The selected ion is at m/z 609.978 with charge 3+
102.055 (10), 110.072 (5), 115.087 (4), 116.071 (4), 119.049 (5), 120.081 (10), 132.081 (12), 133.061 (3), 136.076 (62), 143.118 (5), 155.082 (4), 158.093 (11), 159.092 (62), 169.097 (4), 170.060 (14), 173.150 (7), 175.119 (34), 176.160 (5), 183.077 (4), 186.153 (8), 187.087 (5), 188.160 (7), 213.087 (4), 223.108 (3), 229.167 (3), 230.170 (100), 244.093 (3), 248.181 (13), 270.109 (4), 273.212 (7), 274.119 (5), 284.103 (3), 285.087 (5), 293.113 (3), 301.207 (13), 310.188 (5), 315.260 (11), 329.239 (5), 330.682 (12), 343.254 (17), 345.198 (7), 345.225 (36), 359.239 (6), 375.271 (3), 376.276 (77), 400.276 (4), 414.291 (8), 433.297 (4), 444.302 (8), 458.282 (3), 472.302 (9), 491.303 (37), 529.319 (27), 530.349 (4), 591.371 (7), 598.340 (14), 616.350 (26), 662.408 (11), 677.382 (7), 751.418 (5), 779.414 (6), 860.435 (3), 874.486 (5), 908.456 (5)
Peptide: (+229.16)-ALDSYEAGDWDK(+229.16), 0.99
Modified residues: a TMT 6/10/11-plex tag on the N-terminus and a TMT 6/10/11-plex tag on K12
Elemental formula: C76[13C]8H124N16[15N]2O27
Calculated mass: 1826.9092 Da
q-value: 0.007
Protein: glutamate synthase (ferredoxin) (EMIHUDRAFT_225692, R1DNU5)
Protein positions: 605-616
Species: Emiliania huxleyi
Neutral mass: 1826.912 Da
Assigned peaks: 230.170 -> whole tag, 376.276 -> y1, 136.076 -> Imm-Y, 159.092 -> Imm-W, 491.303 -> y2, 529.319 -> b3, 616.350 -> b4, 598.340 -> b4-H2O, 301.207 -> b1, 330.682 -> y3-NH3^2+, 102.055 -> Imm-E, 414.291 -> b2, 677.382 -> y3, 273.212 -> a1, 779.414 -> b5, 908.456 -> b6, 751.418 -> a5, 244.093 -> int. AGD, 293.113 -> int. YE

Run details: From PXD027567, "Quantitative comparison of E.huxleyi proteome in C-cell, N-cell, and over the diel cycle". The origin of the sample is Emiliania huxleyi. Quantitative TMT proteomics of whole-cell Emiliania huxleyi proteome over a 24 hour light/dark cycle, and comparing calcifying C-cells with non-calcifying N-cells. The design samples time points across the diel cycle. The digestion used trypsin. Setup: Q Exactive HF, HCD.